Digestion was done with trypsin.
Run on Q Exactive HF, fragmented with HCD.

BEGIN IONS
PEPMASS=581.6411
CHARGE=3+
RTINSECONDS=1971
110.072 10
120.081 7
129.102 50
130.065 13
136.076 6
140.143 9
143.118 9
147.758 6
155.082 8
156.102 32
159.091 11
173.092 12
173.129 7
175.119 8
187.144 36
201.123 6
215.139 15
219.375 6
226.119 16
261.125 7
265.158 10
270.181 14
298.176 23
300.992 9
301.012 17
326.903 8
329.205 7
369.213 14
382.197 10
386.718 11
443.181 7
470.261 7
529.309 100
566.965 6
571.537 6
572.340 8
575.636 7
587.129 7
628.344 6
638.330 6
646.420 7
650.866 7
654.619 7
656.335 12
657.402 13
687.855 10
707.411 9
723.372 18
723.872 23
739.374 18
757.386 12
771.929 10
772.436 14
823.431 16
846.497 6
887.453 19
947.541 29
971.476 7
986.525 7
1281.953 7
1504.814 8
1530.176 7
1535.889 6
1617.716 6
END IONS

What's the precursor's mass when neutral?
By the relation M = (m/z − 1.00728) × 3, M is 1741.901 Da.

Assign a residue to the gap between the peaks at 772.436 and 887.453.
Delta = 115.017; match: aspartate (D) (residue mass 115.027).

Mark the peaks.
int AT-H2O 155.082, imm(W) 159.091, int AT 173.092, int TV-CO 173.129, y(1) 175.119, int TV 201.123, y(5)^2 265.158, a(2) 270.181, b(2) 298.176, y(6)^2 329.205, b(3) 369.213, y(7)^2 386.718, b(4) 470.261, y(5) 529.309, prec-H2O^3 575.636, a(5) 628.344, b(5)-H2O 638.330, b(5) 656.335, y(6) 657.402, y(12)^2 687.855, y(13)^2 723.372, y(13)^2 isotope 723.872, b(6)-H2O 739.374, b(6) 757.386, y(7) 772.436, y(14)^2 823.431, y(8) 887.453, b(8) 971.476, y(9) 986.525

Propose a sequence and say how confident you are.
PK[+72.0211]ATWTVDDKPVGTR, good

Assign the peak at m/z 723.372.
It is y(13)^2 at m/z 723.372: the last 13 residues (ATWTVDDKPVGTR), charge 2+.

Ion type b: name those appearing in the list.
b2, b3, b4, b5, b6 and b8.

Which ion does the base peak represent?
The identity of the m/z 529.309 peak is y(5): the last 5 residues (PVGTR), charge 1+.

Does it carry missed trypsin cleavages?
None present.